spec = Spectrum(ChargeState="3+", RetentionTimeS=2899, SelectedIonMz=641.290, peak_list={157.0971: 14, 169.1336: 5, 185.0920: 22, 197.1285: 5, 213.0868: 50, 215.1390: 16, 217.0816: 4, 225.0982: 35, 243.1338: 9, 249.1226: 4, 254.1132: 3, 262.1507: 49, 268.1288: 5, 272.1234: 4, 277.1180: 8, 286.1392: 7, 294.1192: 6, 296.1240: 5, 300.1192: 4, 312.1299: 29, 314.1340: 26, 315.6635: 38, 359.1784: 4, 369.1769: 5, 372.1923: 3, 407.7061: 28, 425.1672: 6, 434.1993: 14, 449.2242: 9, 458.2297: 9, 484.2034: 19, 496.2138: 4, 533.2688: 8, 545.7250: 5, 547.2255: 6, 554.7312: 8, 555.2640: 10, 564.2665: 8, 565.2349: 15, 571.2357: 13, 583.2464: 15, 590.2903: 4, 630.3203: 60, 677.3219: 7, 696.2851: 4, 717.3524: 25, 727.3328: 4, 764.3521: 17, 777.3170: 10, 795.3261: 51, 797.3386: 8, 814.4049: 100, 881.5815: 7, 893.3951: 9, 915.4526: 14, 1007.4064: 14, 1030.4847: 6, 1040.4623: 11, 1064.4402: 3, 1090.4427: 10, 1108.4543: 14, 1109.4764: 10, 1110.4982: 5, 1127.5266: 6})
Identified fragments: 262.1507 = y2, 434.1993 = y4, 533.2688 = y5, 630.3203 = y6, 315.6635 = y6++, 717.3524 = y7, 359.1784 = y7++, 814.4049 = y8, 407.7061 = y8++, 915.4526 = y9, 458.2297 = y9++, 1030.4847 = y10, 1127.5266 = y11, 564.2665 = y11++, 225.0982 = b2, 312.1299 = b3, 496.2138 = b5, 583.2464 = b6, 795.3261 = b8, 1007.4064 = b10, 1108.4543 = b11, 554.7312 = b11++, 449.2242 = y9-H2O++, 1110.4982 = y11-NH3, 555.2640 = y11-H2O++, 294.1192 = b3-H2O, 565.2349 = b6-H2O, 777.3170 = b8-H2O, 1090.4427 = b11-H2O, 545.7250 = b11-H2O++, 157.0971 = int. VG, 169.1336 = int. PV-CO, 185.0920 = int. SP, 197.1285 = int. PV, 213.0868 = int. PD, 217.0816 = int. DT, 254.1132 = int. SPS-H2O, 268.1288 = int. TPS-H2O, 272.1234 = int. SPS, 286.1392 = int. TPS, 296.1240 = int. PDT-H2O, 300.1192 = int. SPD, 314.1340 = int. PDT, 369.1769 = int. PSSP, 425.1672 = int. PDPD, 484.2034 = int. PSSPD
Best hit: SHSPSSPDPDTPSPVGDSR
Conf.: confident, 99%
Molecular formula: C78H120N24O33
Probably co-isolated: ELFESSTNNNK (2+), giving 243.1338 = b2, 590.2903 = y5, 677.3219 = y6, 764.3521 = y7, 893.3951 = y8, 1040.4623 = y9

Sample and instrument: The study's record names Homo sapiens and Mus musculus. The protease used was trypsin. Spectra from Q Exactive.